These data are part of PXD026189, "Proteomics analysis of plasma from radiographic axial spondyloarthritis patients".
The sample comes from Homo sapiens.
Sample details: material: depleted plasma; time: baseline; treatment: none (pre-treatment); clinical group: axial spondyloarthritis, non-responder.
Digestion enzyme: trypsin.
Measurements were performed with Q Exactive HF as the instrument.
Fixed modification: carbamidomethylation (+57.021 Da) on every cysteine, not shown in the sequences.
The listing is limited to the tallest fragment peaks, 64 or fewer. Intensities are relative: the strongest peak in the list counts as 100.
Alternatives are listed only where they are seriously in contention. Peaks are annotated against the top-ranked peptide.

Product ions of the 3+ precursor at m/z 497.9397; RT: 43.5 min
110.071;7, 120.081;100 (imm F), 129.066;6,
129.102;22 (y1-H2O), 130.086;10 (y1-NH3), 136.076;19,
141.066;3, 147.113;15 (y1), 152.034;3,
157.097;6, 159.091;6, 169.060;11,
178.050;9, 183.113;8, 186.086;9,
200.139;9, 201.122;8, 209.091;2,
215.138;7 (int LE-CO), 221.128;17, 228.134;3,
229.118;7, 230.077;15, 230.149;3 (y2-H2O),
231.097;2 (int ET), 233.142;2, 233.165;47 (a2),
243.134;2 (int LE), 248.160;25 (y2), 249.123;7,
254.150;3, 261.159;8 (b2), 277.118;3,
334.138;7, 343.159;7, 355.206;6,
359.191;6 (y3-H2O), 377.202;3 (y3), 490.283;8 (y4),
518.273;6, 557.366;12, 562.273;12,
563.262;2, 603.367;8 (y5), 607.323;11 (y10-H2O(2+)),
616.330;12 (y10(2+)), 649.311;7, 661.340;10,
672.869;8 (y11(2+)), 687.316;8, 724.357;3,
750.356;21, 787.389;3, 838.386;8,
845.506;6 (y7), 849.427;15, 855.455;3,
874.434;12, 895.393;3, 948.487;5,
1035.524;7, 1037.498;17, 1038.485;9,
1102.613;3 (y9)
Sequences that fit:
* FLEQ[Deamidated]QNKLLETK | 50%
* FLEQQ[Deamidated]NKLLETK | 45%